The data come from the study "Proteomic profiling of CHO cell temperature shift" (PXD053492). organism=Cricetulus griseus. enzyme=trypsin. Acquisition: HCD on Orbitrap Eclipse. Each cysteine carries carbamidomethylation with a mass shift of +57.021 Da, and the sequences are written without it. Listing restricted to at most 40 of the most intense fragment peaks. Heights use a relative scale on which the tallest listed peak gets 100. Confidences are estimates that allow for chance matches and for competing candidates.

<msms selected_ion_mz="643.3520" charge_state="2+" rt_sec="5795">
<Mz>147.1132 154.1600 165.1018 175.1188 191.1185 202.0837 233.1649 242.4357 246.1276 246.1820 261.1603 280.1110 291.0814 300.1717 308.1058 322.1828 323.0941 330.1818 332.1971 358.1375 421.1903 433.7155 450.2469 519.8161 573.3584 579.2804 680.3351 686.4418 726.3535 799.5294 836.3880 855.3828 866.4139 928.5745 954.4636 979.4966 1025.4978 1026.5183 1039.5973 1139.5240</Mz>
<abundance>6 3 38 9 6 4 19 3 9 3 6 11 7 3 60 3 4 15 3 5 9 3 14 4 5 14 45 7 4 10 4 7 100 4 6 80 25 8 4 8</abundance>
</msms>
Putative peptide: NDQELIDVLVK, probability 90%
Modified residues: none
Bond coverage: 6 of 10
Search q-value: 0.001
Measured neutral mass: 1284.689 Da
Labelled peaks:
ion	m/z
y1	147.1132
y2	246.1820
y5	573.3584
y6	686.4418
y7	799.5294
y8	928.5745
b3	358.1375
y9-NH3	1039.5973
y9-H2O^2	519.8161
a2	202.0837
Probable co-eluting peptide: FCIWTEGAFR (2+, m/z 643.80): y1 175.1188, b2 308.1058, b3 421.1903, y4 450.2469, y6 680.3351, y7 866.4139, y8 979.4966